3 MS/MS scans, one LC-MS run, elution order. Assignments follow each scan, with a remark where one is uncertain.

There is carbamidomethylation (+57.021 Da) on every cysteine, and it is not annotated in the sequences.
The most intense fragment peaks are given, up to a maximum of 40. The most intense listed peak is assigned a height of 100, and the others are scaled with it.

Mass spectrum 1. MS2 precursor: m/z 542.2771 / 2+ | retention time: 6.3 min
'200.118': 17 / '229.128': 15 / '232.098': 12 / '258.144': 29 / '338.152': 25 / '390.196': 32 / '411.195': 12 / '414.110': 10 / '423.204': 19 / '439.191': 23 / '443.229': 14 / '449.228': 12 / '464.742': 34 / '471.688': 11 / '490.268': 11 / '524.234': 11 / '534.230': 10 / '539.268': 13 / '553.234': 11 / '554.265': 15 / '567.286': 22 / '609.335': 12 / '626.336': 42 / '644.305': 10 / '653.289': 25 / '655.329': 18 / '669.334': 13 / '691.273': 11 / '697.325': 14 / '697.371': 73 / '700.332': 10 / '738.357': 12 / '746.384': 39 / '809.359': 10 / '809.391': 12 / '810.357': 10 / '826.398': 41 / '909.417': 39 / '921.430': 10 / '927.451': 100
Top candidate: GVTEAHVDQK
Estimated confidence: 0.60
Interpreted peaks:
'200.118': 17 [?] / '229.128': 15 [?] / '232.098': 12 [?] / '258.144': 29 [b3] / '338.152': 25 [?] / '390.196': 32 [y3] / '411.195': 12 [?] / '414.110': 10 [?] / '423.204': 19 [?] / '439.191': 23 [int TEAH] / '443.229': 14 [?] / '449.228': 12 [?] / '464.742': 34 [?] / '471.688': 11 [?] / '490.268': 11 [?] / '524.234': 11 [?] / '534.230': 10 [?] / '539.268': 13 [?] / '553.234': 11 [?] / '554.265': 15 [?] / '567.286': 22 [?] / '609.335': 12 [?] / '626.336': 42 [y5] / '644.305': 10 [?] / '653.289': 25 [?] / '655.329': 18 [?] / '669.334': 13 [?] / '691.273': 11 [?] / '697.325': 14 [?] / '697.371': 73 [y6] / '700.332': 10 [?] / '738.357': 12 [?] / '746.384': 39 [?] / '809.359': 10 [?] / '809.391': 12 [b8] / '810.357': 10 [?] / '826.398': 41 [y7] / '909.417': 39 [?] / '921.430': 10 [?] / '927.451': 100 [y8]

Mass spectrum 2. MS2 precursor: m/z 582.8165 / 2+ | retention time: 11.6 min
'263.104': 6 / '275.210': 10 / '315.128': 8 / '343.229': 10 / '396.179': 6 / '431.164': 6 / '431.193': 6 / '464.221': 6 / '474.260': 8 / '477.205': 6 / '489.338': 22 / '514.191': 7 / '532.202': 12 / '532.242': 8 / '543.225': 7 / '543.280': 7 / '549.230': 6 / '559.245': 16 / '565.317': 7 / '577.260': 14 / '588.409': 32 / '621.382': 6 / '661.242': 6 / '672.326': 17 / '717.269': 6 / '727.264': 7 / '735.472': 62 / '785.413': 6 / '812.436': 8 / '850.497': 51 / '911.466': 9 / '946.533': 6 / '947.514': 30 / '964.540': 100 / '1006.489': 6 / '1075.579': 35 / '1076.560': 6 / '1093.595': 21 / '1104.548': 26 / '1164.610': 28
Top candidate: AENEFVTVKK
Estimated confidence: 0.70
Interpreted peaks:
'263.104': 6 [?] / '275.210': 10 [y2] / '315.128': 8 [b3] / '343.229': 10 [?] / '396.179': 6 [?] / '431.164': 6 [?] / '431.193': 6 [?] / '464.221': 6 [?] / '474.260': 8 [y8-NH3(2+)] / '477.205': 6 [?] / '489.338': 22 [?] / '514.191': 7 [?] / '532.202': 12 [?] / '532.242': 8 [?] / '543.225': 7 [?] / '543.280': 7 [?] / '549.230': 6 [?] / '559.245': 16 [?] / '565.317': 7 [?] / '577.260': 14 [?] / '588.409': 32 [?] / '621.382': 6 [?] / '661.242': 6 [?] / '672.326': 17 [?] / '717.269': 6 [?] / '727.264': 7 [?] / '735.472': 62 [?] / '785.413': 6 [?] / '812.436': 8 [?] / '850.497': 51 [y7] / '911.466': 9 [?] / '946.533': 6 [y8-H2O] / '947.514': 30 [y8-NH3] / '964.540': 100 [y8] / '1006.489': 6 [?] / '1075.579': 35 [y9-H2O] / '1076.560': 6 [y9-NH3] / '1093.595': 21 [?] / '1104.548': 26 [?] / '1164.610': 28 [?]

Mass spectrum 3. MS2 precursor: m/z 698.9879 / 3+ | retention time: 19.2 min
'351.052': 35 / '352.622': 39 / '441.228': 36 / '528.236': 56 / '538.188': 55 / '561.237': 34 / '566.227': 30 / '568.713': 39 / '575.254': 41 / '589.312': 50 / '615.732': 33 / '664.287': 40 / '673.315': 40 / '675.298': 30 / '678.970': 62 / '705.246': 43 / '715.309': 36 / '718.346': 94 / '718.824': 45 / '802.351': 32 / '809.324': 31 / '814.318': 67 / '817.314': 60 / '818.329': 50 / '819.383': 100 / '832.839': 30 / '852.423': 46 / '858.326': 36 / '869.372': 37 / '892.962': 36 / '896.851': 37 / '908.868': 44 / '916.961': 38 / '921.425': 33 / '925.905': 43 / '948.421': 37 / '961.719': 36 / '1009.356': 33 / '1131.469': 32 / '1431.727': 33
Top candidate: unassigned

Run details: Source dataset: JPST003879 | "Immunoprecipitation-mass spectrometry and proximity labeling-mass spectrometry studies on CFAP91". Sample from Mus musculus. Anti-FLAG immunoprecipitation of testis lysates, or biotin proximity labelling (250 µM biotin, 16 h) of cauda epididymal sperm followed by streptavidin pull-down; nanoLC C18 reversed-phase coupled to a timsTOF Pro, Mascot/SwissProt search, Scaffold quantification. Conditions of this sample: method: nanoLC-MS/MS, timsTOF Pro. The sample was digested using trypsin.